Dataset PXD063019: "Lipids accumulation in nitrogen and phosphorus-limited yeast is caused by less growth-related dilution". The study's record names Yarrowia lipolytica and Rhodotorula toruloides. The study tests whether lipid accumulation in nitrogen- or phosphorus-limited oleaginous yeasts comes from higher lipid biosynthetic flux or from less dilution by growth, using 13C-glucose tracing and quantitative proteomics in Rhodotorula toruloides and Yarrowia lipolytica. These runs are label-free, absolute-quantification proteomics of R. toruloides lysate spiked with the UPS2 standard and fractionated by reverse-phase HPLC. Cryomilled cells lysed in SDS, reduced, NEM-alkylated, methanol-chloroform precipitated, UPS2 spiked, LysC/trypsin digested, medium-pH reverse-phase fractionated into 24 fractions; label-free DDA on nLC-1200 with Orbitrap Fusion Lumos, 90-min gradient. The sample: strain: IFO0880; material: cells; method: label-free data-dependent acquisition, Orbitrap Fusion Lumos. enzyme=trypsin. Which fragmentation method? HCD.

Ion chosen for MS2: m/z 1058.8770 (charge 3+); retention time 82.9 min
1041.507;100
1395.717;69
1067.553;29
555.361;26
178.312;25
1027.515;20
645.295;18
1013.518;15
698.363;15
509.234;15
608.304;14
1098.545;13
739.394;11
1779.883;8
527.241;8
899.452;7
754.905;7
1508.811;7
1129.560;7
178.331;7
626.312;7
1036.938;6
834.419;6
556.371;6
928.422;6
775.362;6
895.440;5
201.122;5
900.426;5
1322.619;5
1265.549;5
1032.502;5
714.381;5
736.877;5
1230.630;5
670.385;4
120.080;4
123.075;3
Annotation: b9 (1041.507), y14 (1395.717), y22²⁺ (1067.553), y5 (555.361), y10 (1027.515), b6 (645.295), a9 (1013.518), y14²⁺ (698.363), y11 (1098.545), b17 (1779.883), int PPSSAS (527.241), y8 (899.452), y15²⁺ (754.905), y15 (1508.811), b8 (928.422), b15-H2O²⁺ (775.362), int SL (201.122), a8 (900.426), y6 (670.385)
Sequences that fit:
* RGNTTDPWLPPSSASVIPSLAGANDDPALVR: 90%
Monoisotopic mass: 3173.6105 Da | Share of listed intensity explained: 72%